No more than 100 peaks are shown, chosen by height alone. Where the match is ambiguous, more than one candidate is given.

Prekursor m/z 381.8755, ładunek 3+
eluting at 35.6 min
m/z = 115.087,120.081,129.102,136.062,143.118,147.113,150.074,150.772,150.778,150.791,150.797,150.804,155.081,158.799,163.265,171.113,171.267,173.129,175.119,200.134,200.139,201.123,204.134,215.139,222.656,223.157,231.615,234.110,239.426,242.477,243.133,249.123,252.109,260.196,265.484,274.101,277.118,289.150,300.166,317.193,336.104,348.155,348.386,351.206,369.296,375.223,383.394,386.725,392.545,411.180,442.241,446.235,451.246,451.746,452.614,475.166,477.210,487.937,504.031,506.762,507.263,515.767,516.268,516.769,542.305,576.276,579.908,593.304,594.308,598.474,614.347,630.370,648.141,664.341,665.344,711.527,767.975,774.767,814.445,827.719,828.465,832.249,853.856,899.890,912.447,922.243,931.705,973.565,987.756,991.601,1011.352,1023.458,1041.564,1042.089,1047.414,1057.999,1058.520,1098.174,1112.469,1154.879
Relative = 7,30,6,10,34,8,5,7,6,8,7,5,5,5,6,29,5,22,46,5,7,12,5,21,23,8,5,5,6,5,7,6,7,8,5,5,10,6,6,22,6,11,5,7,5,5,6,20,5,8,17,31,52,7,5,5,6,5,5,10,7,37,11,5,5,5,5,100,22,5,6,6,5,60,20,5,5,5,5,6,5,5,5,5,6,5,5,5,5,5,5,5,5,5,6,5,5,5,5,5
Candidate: LEEAAADLRR
Match probability: 99%
PTMs: none | Matched intensity: 27% | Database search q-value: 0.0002 | Protein: RNA-polymerase II-associated protein 3-like C-terminal domain-containing protein (CHLRE_12g556100v5, A0A2K3D5T6) | Residues: 871-880 | Measured neutral mass: 1142.605 Da
Identified fragments: 175.12 y1; 215.14 a2; 222.66 y3++; 223.16 y3++ 13C; 243.13 b2; 351.21 y6++; 386.73 y7++; 442.24 y8-H2O++; 451.25 y8++; 451.75 y8++ 13C; 506.76 y9-H2O++; 507.26 y9-H2O++ 13C; 515.77 y9++; 516.27 y9++ 13C; 516.77 y9++ 13C2; 542.31 y4-NH3; 630.37 y5

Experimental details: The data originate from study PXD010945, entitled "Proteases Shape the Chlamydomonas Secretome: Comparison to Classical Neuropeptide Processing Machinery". The sample is from Chlamydomonas reinhardtii. Recorded for this sample: material: soluble secretome of mating gametes; extract: SDS-PAGE gel slice, tryptic digest. Digestion of the proteins employed trypsin. Spectrometer: Orbitrap Fusion.